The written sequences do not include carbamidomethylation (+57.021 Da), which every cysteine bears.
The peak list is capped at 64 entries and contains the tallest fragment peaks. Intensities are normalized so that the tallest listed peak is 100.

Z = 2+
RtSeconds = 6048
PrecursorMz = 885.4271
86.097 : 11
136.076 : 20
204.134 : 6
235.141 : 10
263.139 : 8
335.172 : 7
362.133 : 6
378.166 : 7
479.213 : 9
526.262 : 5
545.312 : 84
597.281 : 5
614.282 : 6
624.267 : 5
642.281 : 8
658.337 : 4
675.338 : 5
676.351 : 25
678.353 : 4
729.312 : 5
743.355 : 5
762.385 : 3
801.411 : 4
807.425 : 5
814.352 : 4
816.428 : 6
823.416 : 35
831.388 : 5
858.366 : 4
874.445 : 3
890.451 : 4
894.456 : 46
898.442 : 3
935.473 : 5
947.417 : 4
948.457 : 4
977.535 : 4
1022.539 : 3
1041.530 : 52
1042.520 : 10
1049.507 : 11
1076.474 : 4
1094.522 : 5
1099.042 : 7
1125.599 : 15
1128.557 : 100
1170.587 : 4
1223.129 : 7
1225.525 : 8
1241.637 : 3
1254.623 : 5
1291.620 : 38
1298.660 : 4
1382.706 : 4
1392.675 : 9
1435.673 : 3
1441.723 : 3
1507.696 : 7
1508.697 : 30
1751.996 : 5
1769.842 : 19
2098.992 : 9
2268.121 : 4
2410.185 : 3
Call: VYDTYSFAFMPLMGK (confidence 0.90)
PTMs: none | Molecular formula: C84H120N16O22S2 | Precursor error: +10.8 ppm | Bond coverage: 11 of 14 | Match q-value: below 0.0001 | From protein: Ubiquinone/menaquinone biosynthesis C-methyltransferase UbiE (ubiE, C3K8U4) | Organism: Pseudomonas fluorescens
Peak identities: {"y2": 204.134, "y3": 335.172, "y5": 545.312, "y6": 676.351, "y7": 823.416, "y8": 894.456, "y9": 1041.530, "y10": 1128.557, "y11": 1291.620, "y12": 1392.675, "y13": 1507.696, "b2": 263.139, "b3": 378.166, "b4": 479.213, "b5": 642.281, "b6": 729.312, "b8": 947.417, "b10": 1225.525, "b12": 1435.673, "b5-H2O": 624.267, "b7-H2O": 858.366, "b9-H2O": 1076.474, "a2": 235.141, "a5": 614.282, "imm. L/I": 86.097, "imm. Y": 136.076}

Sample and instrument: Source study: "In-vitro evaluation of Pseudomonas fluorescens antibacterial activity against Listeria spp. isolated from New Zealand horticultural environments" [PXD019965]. The sample comes from Pseudomonas fluorescens. Pseudomonas fluorescens isolates from an apple packhouse that inhibit Listeria on solid media were profiled by whole-cell lysate proteomics to compare secretion system proteins, especially the type VI secretion system, among strains. Four strains were analysed. The sample: material: cells; medium: BHI broth; time: 24 h growth; extract: whole-cell lysate, tryptic digest. enzyme=trypsin. What were the spectra measured on? TripleTOF 6600.